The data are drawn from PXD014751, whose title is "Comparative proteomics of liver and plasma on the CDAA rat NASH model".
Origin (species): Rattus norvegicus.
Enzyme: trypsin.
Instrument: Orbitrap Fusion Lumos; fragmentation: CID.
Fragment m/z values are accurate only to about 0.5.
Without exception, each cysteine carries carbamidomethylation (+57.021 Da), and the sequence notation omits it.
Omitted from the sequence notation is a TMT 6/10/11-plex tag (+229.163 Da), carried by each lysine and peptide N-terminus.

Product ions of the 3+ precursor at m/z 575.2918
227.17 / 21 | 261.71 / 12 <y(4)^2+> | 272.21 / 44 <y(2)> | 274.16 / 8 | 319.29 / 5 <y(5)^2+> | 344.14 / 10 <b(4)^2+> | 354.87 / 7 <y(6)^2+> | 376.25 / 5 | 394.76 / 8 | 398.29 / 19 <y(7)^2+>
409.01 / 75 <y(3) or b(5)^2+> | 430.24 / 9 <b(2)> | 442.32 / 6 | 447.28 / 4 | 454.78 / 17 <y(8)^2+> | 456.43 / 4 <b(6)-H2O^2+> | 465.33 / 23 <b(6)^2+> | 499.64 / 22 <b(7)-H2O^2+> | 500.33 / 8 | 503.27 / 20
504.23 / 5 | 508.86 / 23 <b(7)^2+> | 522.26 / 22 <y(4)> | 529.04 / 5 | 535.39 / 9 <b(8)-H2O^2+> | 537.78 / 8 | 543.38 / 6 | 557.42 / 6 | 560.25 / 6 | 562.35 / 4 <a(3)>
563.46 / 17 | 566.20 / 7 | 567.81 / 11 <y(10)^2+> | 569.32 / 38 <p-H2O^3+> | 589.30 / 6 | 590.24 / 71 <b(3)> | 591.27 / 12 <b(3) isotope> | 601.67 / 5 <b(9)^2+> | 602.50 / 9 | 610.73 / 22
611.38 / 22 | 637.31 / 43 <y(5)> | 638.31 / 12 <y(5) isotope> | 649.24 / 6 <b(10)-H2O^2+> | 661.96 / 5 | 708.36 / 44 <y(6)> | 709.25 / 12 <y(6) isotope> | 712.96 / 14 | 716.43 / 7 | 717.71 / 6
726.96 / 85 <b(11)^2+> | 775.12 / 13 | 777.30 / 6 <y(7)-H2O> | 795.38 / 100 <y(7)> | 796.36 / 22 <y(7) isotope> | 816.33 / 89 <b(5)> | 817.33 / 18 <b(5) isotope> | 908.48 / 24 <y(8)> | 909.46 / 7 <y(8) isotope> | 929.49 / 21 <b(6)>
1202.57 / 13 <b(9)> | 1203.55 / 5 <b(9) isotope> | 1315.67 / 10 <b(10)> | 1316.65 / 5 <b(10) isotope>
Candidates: {"AECPELSADLHPR": "firm, 99%"}
Modifications: only the fixed ones
Calculated monoisotopic mass: 1722.8562 Da
Precursor mass error: -1.5 ppm
Explained intensity: 80%
Bond coverage: 10 of 12
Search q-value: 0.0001
Neutral mass: 1722.854 Da